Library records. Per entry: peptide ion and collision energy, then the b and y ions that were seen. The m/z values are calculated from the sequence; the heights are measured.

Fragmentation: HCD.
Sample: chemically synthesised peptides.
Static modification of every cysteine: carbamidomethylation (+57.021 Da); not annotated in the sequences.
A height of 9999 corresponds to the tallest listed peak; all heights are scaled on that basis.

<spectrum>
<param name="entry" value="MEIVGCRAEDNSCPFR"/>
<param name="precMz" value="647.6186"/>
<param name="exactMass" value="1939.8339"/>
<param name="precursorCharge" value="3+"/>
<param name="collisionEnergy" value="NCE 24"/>
<mz_array>261.090 374.174 419.240 473.243 579.271 626.280 666.303 706.296 734.806 780.346 784.341 840.883 895.373 905.404</mz_array>
<intensity_array>4799 2099 400 400 200 400 200 800 7900 500 8798 9999 200 3200</intensity_array>
<annotation>"b2" "b3" "y3" "b4" "y4" "y10 2+" "y5" "y11 2+" "y12 2+" "y6" "y13 2+" "y14 2+" "y7" "y15 2+"</annotation>
</spectrum>

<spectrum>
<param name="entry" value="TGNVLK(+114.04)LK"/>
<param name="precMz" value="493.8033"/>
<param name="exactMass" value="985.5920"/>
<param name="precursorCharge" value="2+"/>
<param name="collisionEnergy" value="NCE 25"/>
<mz_array>147.113 159.076 260.197 273.119 372.188 414.769 443.279 502.335 615.419 714.487 727.410 828.530 840.494 885.552</mz_array>
<intensity_array>2099 1600 1600 3601 2900 1000 700 3701 9999 3100 800 2600 1300 1100</intensity_array>
<annotation>"y1" "b2" "y2" "b3" "b4" "y6 2+" "y7 2+" "y3" "y4" "y5" "b6" "y6" "b7" "y7"</annotation>
</spectrum>

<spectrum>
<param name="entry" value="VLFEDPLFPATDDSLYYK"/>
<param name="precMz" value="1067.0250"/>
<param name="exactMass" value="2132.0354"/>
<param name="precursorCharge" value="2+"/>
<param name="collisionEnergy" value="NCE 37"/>
<mz_array>147.113 213.160 310.176 360.228 473.239 489.271 586.324 586.777 604.298 673.356 701.350 788.383 814.435 903.409 961.503 1004.457 1075.494 1172.547 1319.615 1432.699 1529.752 1644.779</mz_array>
<intensity_array>1400 8798 3000 1899 3501 600 1500 800 700 3701 800 2199 600 900 400 1600 900 9999 2199 500 1400 300</intensity_array>
<annotation>"y1" "b2" "y2" "b3" "y3" "b4" "y4" "y10 2+" "b5" "y5" "b6" "y6" "b7" "y7" "b8" "y8" "y9" "y10" "y11" "y12" "y13" "y14"</annotation>
</spectrum>

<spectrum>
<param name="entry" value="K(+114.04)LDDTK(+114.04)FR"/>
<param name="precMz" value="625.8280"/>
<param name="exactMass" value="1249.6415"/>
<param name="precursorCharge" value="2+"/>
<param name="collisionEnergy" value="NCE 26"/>
<mz_array>175.119 322.187 356.229 471.256 564.325 586.283 665.373 687.331 780.400 895.427 929.469 1008.511 1076.537</mz_array>
<intensity_array>500 900 1999 1000 600 800 1700 300 1899 9999 400 2400 500</intensity_array>
<annotation>"y1" "y2" "b2" "b3" "y3" "b4" "y4" "b5" "y5" "y6" "b6" "y7" "b7"</annotation>
</spectrum>

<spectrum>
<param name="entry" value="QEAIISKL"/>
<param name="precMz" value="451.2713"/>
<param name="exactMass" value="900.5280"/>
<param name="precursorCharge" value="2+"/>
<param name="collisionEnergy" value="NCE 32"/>
<mz_array>132.102 258.108 260.197 287.202 329.146 347.229 385.724 460.313 573.397 644.434 770.441 773.477</mz_array>
<intensity_array>2900 1899 6498 400 2199 9999 2400 9198 2099 2300 400 500</intensity_array>
<annotation>"y1" "b2" "y2" "y5 2+" "b3" "y3" "b7 2+" "y4" "y5" "y6" "b7" "y7"</annotation>
</spectrum>

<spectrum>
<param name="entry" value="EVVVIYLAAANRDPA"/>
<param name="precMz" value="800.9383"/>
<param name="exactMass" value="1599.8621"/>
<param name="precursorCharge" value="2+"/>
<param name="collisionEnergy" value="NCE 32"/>
<mz_array>187.108 229.118 328.187 427.255 540.339 643.316 703.403 714.353 785.390 898.474 1061.537 1174.621 1273.690 1372.758</mz_array>
<intensity_array>1100 6298 8500 4599 1400 2099 1700 5898 7900 4399 9999 5400 2700 1000</intensity_array>
<annotation>"y2" "b2" "b3" "b4" "b5" "y6" "b6" "y7" "y8" "y9" "y10" "y11" "y12" "y13"</annotation>
</spectrum>

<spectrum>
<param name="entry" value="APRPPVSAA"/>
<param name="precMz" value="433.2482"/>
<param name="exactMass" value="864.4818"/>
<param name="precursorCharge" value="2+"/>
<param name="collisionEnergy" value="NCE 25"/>
<mz_array>161.092 169.097 211.629 248.124 260.156 309.690 325.198 353.206 388.724 397.730 422.251 541.298 618.372 697.399 705.404 776.441 794.452</mz_array>
<intensity_array>5698 200 100 3000 800 1500 1300 5000 4499 1300 300 1100 9701 600 9999 3000 400</intensity_array>
<annotation>"y2" "b2" "b4 2+" "y3" "b5 2+" "b6 2+" "b3" "b7 2+" "b8 2+" "y8 2+" "b4" "y6" "b6" "y7" "b7" "b8" "y8"</annotation>
</spectrum>

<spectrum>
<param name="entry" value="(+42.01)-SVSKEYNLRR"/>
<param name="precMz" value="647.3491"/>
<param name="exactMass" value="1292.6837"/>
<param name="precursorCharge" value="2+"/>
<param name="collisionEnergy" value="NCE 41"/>
<mz_array>175.119 229.118 316.150 331.220 361.209 425.730 444.245 444.304 489.778 533.294 558.347 573.288 582.828 721.410 736.351 850.453 978.548 1065.580 1119.579</mz_array>
<intensity_array>9999 1100 700 300 1000 300 300 300 800 1600 300 1200 500 1000 400 800 600 600 400</intensity_array>
<annotation>"y1" "b2" "b3" "y2" "y5 2+" "y6 2+" "b4" "y3" "y7 2+" "y8 2+" "y4" "b5" "y9 2+" "y5" "b6" "y6" "y7" "y8" "b9"</annotation>
</spectrum>

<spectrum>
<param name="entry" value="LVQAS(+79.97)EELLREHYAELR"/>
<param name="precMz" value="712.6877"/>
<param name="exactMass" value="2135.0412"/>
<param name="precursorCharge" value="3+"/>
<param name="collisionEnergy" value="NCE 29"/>
<mz_array>175.119 213.160 288.203 341.218 412.255 417.246 488.283 537.278 593.820 650.362 651.346 714.883 743.359 779.405 788.405 862.904 898.422 917.448 924.930 962.452 981.472 1011.986</mz_array>
<intensity_array>1600 9999 5400 5497 1100 400 1300 2700 2400 3401 2900 4699 500 4399 800 4299 2300 700 1000 1800 2500 1800</intensity_array>
<annotation>"y1" "b2" "y2" "b3" "b4" "y3" "y4" "y8 2+" "y9 2+" "y10 2+" "y5" "y11 2+" "b12 2+" "y12 2+" "y6" "y13 2+" "y14 2+" "y7" "b15 2+" "y15 2+" "b16 2+" "y16 2+"</annotation>
</spectrum>

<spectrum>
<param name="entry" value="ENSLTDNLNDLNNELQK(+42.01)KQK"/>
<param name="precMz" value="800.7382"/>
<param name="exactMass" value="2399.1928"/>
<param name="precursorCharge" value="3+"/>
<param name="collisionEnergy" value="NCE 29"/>
<mz_array>147.113 244.093 275.171 331.125 403.266 444.209 573.372 586.325 642.867 700.381 701.430 757.402 813.944 870.966 928.479 943.557 979.003 1035.545 1057.600 1079.061 1284.727 1399.754 1513.797</mz_array>
<intensity_array>500 1899 1200 2900 1600 600 1500 600 1000 1200 1100 4099 2300 2800 5097 600 9999 1700 1100 2400 1100 900 800</intensity_array>
<annotation>"y1" "b2" "y2" "b3" "y3" "b4" "y4" "y9 2+" "y10 2+" "y11 2+" "y5" "y12 2+" "y13 2+" "y14 2+" "y15 2+" "y7" "y16 2+" "y17 2+" "y8" "y18 2+" "y10" "y11" "y12"</annotation>
</spectrum>

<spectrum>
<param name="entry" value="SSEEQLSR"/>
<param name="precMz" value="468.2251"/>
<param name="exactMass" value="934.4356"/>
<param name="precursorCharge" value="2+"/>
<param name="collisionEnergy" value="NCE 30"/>
<mz_array>175.071 175.119 262.151 304.114 375.235 503.294 632.336 761.379 848.411</mz_array>
<intensity_array>3923 3923 5190 380 4304 6454 9999 8861 1393</intensity_array>
<annotation>"b2" "y1" "y2" "b3" "y3" "y4" "y5" "y6" "y7"</annotation>
</spectrum>

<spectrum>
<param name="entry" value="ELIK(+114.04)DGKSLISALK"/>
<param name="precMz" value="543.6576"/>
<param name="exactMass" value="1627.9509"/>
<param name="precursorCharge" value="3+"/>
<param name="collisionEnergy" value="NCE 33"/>
<mz_array>147.113 243.134 260.197 266.179 331.234 418.266 430.284 458.795 516.308 531.350 598.356 637.377 644.434 693.919 731.466 750.461 859.561 916.583 1031.609 1273.747</mz_array>
<intensity_array>3601 2099 1999 100 1000 4399 500 3200 3701 4799 100 9999 2300 8700 6401 700 300 1100 1899 100</intensity_array>
<annotation>"y1" "b2" "y2" "y5 2+" "y3" "y4" "y8 2+" "y9 2+" "y10 2+" "y5" "b4" "y11 2+" "y6" "y12 2+" "y7" "y13 2+" "y8" "y9" "y10" "y11"</annotation>
</spectrum>

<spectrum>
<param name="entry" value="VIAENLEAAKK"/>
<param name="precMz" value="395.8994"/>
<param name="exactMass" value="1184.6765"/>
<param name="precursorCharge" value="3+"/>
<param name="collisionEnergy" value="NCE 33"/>
<mz_array>147.113 209.145 213.160 275.208 284.197 330.208 346.245 387.229 413.239 417.282 451.751 487.269 527.282 543.811 546.325 640.366 659.409 773.452 902.494 973.531</mz_array>
<intensity_array>4577 241 4338 5781 1326 482 4216 1326 482 9999 1084 2529 1326 361 9154 120 4699 7348 2289 1927</intensity_array>
<annotation>"y1" "y4 2+" "b2" "y2" "b3" "y6 2+" "y3" "y7 2+" "b4" "y4" "y8 2+" "y9 2+" "b5" "y10 2+" "y5" "b6" "y6" "y7" "y8" "y9"</annotation>
</spectrum>